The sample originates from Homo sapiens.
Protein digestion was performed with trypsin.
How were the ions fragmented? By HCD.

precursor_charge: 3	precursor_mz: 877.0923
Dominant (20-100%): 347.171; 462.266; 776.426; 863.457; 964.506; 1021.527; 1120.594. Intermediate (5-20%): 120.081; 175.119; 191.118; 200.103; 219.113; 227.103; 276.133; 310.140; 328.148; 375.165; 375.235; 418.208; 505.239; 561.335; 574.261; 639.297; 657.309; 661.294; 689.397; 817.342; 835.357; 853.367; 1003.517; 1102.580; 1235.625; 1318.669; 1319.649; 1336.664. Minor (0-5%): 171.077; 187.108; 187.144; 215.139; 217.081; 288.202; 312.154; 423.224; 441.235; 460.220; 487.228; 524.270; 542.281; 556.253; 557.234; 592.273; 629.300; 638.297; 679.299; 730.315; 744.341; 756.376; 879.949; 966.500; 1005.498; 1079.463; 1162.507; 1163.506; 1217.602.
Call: AFQASSSSSPETLTDVGTSSQVSSLR (99%)
Calculated mass: 2628.2515 Da | Species: Homo sapiens | Measured neutral mass: 2628.255 Da | Residues the ladder does not order: A1-F2, P10-E11, T12-L13
Matched peaks: 120.08 imm. F, 175.12 y1, 187.11 internal VS, 187.14 internal TL-CO, 191.12 a2, 200.10 internal QA, 215.14 internal TL, 217.08 internal TD, 219.11 b2, 227.10 internal PE, 276.13 internal FQ, 288.20 y2, 310.14 internal PET-H2O, 328.15 internal PET, 347.17 b3, 375.24 y3, 418.21 b4, 423.22 y8-H2O^2, 441.24 internal PETL, 462.27 y4, 487.23 b5-H2O, 505.24 b5, 542.28 internal PETLT, 561.34 y5, 574.26 b6-H2O, 592.27 b6, 657.31 internal PETLTD, 661.29 b7-H2O, 679.30 b7, 689.40 y6, 776.43 y7, 835.36 b9-H2O, 853.37 b9, 863.46 y8, 879.95 y17-H2O^2, 964.51 y9, 1003.52 y10-H2O, 1021.53 y10, 1079.46 b11, 1102.58 y11-H2O, 1120.59 y11, 1162.51 b12-H2O, 1217.60 y12-H2O, 1235.63 y12, 1318.67 y13-H2O, 1319.65 y13-NH3, 1336.66 y13